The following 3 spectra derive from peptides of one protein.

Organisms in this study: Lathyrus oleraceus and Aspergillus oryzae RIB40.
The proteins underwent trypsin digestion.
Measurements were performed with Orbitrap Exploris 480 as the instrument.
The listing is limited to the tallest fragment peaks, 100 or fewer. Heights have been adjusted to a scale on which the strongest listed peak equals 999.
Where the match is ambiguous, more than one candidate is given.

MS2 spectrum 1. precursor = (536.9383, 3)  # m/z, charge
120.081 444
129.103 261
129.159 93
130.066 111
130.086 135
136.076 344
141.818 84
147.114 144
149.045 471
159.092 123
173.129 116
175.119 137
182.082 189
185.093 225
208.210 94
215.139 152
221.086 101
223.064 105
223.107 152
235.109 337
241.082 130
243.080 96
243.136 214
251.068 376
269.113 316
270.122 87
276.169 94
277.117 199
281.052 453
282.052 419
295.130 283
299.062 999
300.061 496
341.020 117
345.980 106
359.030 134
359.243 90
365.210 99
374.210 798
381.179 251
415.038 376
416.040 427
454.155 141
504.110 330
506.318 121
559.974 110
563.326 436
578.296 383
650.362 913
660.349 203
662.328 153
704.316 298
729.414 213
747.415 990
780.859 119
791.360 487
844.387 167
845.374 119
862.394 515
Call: KFQEEEAPSGFIAR
Confidence in the match: 99%
Annotated peaks: {"y1": 175.12, "y3": 359.24, "y4": 506.32, "y5": 563.33, "y6": 650.36, "y7": 747.42, "y7++": 374.21, "b2": 276.17, "b6": 791.36, "b7": 862.39, "y7-H2O": 729.41, "y7-H2O++": 365.21, "b7-H2O": 844.39, "b7-NH3": 845.37, "imm(F)": 120.08}

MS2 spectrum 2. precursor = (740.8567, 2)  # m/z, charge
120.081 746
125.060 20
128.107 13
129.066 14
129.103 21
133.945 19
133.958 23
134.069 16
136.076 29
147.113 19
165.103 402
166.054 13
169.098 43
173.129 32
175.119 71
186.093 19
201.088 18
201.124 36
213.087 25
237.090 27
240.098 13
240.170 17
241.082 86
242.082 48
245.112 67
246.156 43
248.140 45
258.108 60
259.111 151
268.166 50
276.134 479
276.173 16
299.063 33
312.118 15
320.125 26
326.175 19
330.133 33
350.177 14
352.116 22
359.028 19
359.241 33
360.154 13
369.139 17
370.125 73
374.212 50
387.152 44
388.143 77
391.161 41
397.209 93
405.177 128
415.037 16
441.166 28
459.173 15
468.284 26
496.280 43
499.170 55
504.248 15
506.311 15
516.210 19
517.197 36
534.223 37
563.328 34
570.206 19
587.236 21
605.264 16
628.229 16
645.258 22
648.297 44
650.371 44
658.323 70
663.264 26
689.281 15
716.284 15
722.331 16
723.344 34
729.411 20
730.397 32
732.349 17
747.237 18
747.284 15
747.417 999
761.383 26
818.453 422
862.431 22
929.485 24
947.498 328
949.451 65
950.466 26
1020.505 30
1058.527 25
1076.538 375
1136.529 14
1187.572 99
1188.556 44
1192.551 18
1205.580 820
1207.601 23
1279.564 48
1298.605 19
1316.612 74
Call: FQEEEAPSGFIAR
Confidence in the match: 99%
Annotated peaks: {"y1": 175.12, "y2": 246.16, "y3": 359.24, "y4": 506.31, "y5": 563.33, "y7": 747.42, "y7++": 374.21, "y8": 818.45, "y9": 947.50, "y10": 1076.54, "y11": 1205.58, "b2": 276.13, "b3": 405.18, "b4": 534.22, "b5": 663.26, "y7-H2O": 729.41, "y9-H2O": 929.49, "y10-H2O": 1058.53, "y11-H2O": 1187.57, "y11-NH3": 1188.56, "y12-NH3": 1316.61, "y12-H2O++": 658.32, "b2-NH3": 259.11, "b4-H2O": 516.21, "b4-NH3": 517.20, "b5-H2O": 645.26, "b6-H2O": 716.28, "a2": 248.14, "precursor-NH3++": 732.35, "int AP": 169.10, "int EA": 201.09, "int QE-H2O": 240.10, "int QE": 258.11, "int QEE-H2O": 369.14, "int QEE": 387.15, "int EEEA": 459.17, "imm(F)": 120.08}

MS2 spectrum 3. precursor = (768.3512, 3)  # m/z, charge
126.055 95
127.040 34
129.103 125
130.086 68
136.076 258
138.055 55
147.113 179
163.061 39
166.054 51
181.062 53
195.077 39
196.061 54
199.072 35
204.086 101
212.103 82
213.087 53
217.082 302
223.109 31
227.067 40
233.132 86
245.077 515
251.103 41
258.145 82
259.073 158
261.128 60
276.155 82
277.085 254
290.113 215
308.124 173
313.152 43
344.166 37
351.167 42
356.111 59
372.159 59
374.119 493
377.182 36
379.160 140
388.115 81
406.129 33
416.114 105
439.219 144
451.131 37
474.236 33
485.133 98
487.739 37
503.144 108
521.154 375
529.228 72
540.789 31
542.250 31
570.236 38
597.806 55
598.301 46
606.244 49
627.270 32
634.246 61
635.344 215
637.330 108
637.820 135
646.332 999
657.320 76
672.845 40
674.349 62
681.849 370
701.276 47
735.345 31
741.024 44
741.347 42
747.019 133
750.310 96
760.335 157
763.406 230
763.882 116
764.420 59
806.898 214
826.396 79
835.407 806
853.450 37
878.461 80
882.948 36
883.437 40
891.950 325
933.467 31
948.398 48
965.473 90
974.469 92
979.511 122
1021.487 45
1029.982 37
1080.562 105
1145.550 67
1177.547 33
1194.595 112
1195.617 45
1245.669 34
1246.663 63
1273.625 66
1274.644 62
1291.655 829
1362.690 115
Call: DEEM[+15.9949]LGSYAPNTTDKPVYEK
Confidence in the match: 99%
Annotated peaks: {"y1": 147.11, "y2": 276.16, "y3": 439.22, "y5": 635.34, "y7": 878.46, "y8": 979.51, "y9": 1080.56, "y10": 1194.60, "y10++": 597.81, "y11": 1291.66, "y11++": 646.33, "y12": 1362.69, "y12++": 681.85, "y14++": 806.90, "y15++": 835.41, "y16++": 891.95, "y17++": 965.47, "y18++": 1029.98, "b2": 245.08, "b3": 374.12, "b4": 521.15, "b5": 634.25, "y1-H2O": 129.10, "y1-NH3": 130.09, "y2-H2O": 258.15, "y11-H2O++": 637.33, "y11-NH3++": 637.82, "y12-H2O++": 672.85, "y15-H2O++": 826.40, "y16-H2O++": 882.95, "y16-NH3++": 883.44, "y17-CH4SO++": 933.47, "b2-H2O": 227.07, "b3-H2O": 356.11, "b4-H2O": 503.14, "b9-CH4SO": 948.40, "a2": 217.08, "a5": 606.24, "precursor-CH4SO+++": 747.02, "int PN": 212.10, "int SY-CO": 223.11, "int M[+15.9949]L-CO": 233.13, "int SY": 251.10, "int EM[+15.9949]-H2O": 259.07, "int M[+15.9949]L": 261.13, "int EM[+15.9949]": 277.09, "int GSY-H2O": 290.11, "int GSY": 308.12, "int PNT": 313.15, "int GSYA": 379.16, "int EEM[+15.9949]-H2O": 388.12, "int EEM[+15.9949]": 406.13, "int PNTTD": 529.23, "int PNTTDK": 657.32, "imm(Y)": 136.08}

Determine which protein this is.
Rho GDP-dissociation inhibitor (AO090026000700, Q2UEA4, Aspergillus oryzae).

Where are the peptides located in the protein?
DEEMLGSYAPNTTDKPVYEK (153-172), KFQEEEAPSGFIAR (173-186), FQEEEAPSGFIAR (174-186).

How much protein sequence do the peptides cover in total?
Sequence coverage is 16% (34 of 216 residues).